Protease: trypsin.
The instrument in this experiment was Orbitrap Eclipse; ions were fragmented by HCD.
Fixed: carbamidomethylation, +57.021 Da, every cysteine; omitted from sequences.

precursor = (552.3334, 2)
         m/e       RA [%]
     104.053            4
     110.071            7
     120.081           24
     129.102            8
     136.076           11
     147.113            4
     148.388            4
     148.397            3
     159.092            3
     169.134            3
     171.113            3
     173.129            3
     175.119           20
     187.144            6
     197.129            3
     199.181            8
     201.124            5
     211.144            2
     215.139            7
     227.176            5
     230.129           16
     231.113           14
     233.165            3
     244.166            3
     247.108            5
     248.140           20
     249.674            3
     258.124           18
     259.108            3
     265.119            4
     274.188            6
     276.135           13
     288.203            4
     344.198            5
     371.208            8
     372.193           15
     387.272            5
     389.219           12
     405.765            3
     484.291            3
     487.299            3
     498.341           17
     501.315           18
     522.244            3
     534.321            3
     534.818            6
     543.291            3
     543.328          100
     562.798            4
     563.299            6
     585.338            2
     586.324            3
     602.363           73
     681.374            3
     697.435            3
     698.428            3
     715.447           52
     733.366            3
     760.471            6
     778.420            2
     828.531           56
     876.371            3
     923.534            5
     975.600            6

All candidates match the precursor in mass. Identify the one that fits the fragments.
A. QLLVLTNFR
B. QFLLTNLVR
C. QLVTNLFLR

B: QFLLTNLVR.

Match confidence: near certain, 99%
Assigned peaks: y(1) +R (175.119) | y(2) +V (274.188) | y(3) +L (387.272) | y(4) +N (501.315) | y(5) +T (602.363) | y(6) +L (715.447) | y(7) +L (828.531) | y(8) +F (975.600) | b(2) +QF (276.135) | b(3) +L (389.219) | y(6)-H2O (697.435) | y(7)-H2O^2+ (405.765) | b(2)-H2O (258.124) | b(2)-NH3 (259.108) | b(3)-H2O (371.208) | b(3)-NH3 (372.193) | b(4)-H2O (484.291) | b(5)-H2O (585.338) | b(5)-NH3 (586.324) | a(2) (248.140) | prec-H2O^2+ (543.328) | LT-CO internal (187.144) | LT-H2O internal (197.129) | LL-CO internal (199.181) | LT internal (215.139) | LL internal (227.176) | imm F (120.081)